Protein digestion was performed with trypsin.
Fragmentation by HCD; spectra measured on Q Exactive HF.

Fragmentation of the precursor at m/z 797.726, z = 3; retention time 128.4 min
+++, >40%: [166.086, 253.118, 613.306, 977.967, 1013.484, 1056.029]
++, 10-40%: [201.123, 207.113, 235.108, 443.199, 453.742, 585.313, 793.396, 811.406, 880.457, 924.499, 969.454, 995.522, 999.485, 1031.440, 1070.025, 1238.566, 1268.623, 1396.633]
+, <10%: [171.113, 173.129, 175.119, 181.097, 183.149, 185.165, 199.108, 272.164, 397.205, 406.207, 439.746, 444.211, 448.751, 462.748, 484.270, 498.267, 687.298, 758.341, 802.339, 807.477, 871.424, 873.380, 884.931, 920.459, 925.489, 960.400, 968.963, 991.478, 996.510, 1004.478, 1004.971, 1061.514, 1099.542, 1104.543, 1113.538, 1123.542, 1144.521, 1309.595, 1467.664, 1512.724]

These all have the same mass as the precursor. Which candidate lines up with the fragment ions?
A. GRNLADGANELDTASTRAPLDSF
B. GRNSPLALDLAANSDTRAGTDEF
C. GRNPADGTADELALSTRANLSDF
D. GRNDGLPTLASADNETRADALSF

D, GRNDGLPTLASADNETRADALSF.

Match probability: 99%
Peak annotations: [(977.967, "b19++"), (253.118, "y2+"), (1013.484, "b20++"), (166.086, "y1+"), (613.306, "b6+"), (1070.025, "b21++"), (443.199, "b4+"), (811.406, "b8+"), (201.123, "internal LS"), (793.396, "b8-H2O+"), (1238.566, "y11+"), (1268.623, "b13+"), (969.454, "b19-NH3++"), (880.457, "y8+"), (924.499, "b9+"), (1396.633, "y13+"), (235.108, "y2-H2O+"), (585.313, "a6+"), (453.742, "b9-H2O++"), (995.522, "b10+"), (1113.538, "b22++"), (181.097, "internal PT-H2O"), (462.748, "b9++"), (884.931, "b17++"), (1104.543, "b22-H2O++"), (1309.595, "y12+"), (1123.542, "y10+"), (498.267, "b10++"), (173.129, "internal LS-CO"), (1004.971, "b20-NH3++"), (406.207, "b8++"), (171.113, "internal GL"), (199.108, "internal PT"), (397.205, "b8-H2O++"), (1061.514, "b21-NH3++"), (920.459, "b18++"), (1004.478, "b20-H2O++"), (1467.664, "y14+"), (968.963, "b19-H2O++"), (991.478, "y9-H2O+")]